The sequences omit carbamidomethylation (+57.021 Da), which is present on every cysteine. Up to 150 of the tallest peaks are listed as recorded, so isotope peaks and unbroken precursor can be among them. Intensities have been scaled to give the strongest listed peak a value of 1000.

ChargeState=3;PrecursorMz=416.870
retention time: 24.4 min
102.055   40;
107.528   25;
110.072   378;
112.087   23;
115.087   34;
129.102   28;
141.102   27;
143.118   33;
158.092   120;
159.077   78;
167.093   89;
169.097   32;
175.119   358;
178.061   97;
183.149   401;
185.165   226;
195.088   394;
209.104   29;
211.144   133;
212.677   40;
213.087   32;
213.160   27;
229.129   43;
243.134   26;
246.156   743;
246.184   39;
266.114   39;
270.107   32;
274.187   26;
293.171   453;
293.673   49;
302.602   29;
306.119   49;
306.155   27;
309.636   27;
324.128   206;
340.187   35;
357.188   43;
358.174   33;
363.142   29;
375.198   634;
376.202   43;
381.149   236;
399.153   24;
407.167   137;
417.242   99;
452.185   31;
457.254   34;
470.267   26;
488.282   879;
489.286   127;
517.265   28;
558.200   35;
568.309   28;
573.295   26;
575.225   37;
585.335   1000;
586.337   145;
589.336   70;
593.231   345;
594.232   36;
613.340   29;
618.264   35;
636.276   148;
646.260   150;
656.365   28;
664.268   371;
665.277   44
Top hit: GHEGPDAPLEAR, probability 99%
Mods: none | Molecular formula: C52H81N17O19 | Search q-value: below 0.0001
Annotation: 102.055 (Imm-E) | 110.072 (Imm-H) | 112.087 (Imm-R-NH3) | 141.102 (internal AP-CO) | 158.092 (y1-NH3) | 167.093 (a2) | 169.097 (internal AP) | 175.119 (y1) | 183.149 (internal PL-CO) | 195.088 (b2) | 211.144 (internal PL) | 213.087 (internal PD) | 229.129 (y2-NH3) | 243.134 (internal LE) | 246.156 (y2) | 270.107 (internal GPD) | 293.171 (y5++) | 293.673 (y5++ 13C) | 306.119 (b3-H2O) | 324.128 (b3) | 340.187 (internal PLE) | 357.188 (y3-H2O) | 358.174 (y3-NH3) | 363.142 (b4-H2O) | 375.198 (y3) | 376.202 (y3 13C) | 381.149 (b4) | 399.153 (internal EGPD) | 470.267 (y4-H2O) | 488.282 (y4) | 489.286 (y4 13C) | 568.309 (y5-NH3) | 575.225 (b6-H2O) | 585.335 (y5) | 586.337 (y5 13C) | 593.231 (b6) | 594.232 (b6 13C) | 636.276 (a7) | 646.260 (b7-H2O) | 664.268 (b7) | 665.277 (b7 13C)

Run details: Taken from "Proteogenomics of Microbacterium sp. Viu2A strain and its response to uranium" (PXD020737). The sample under study is from Microbacterium sp. Sample details: strain: Viu2A. The peptides come from proteins digested with trypsin. Run on Q Exactive HF.